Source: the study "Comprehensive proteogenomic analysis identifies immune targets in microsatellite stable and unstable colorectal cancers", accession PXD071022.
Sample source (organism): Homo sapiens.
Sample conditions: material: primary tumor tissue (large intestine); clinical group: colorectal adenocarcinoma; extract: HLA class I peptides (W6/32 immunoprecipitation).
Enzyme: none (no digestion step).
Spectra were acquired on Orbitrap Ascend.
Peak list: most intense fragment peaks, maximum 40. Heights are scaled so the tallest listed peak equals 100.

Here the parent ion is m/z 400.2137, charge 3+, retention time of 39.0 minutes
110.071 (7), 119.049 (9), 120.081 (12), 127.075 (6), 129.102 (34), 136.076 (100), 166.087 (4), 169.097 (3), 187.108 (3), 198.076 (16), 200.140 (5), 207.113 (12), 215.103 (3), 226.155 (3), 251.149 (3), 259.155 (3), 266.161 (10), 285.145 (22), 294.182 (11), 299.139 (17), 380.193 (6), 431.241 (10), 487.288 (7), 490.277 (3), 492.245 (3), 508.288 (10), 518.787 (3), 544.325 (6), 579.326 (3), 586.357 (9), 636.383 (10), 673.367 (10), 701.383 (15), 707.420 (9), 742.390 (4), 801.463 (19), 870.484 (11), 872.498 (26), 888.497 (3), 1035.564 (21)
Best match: YYAKEIHKF
Probability correct: 0.99
Mods: none; Elemental formula: C59H83N13O14; Calculated monoisotopic mass: 1197.6182 Da; Cleavages seen: 8 of 8; Source protein: Transforming growth factor beta-3 proprotein (TGFB3, P10600); Protein positions: 100-108; Species: Homo sapiens
Explained peaks:
166.087  y1
294.182  y2
431.241  y3
544.325  y4
673.367  y5
801.463  y6
872.498  y7
1035.564  y8
299.139  a2
200.140  int AK
251.149  int IH
266.161  int HK
380.193  int EIH
492.245  int YAKE
508.288  int KEIH
110.071  imm H
120.081  imm F
136.076  imm Y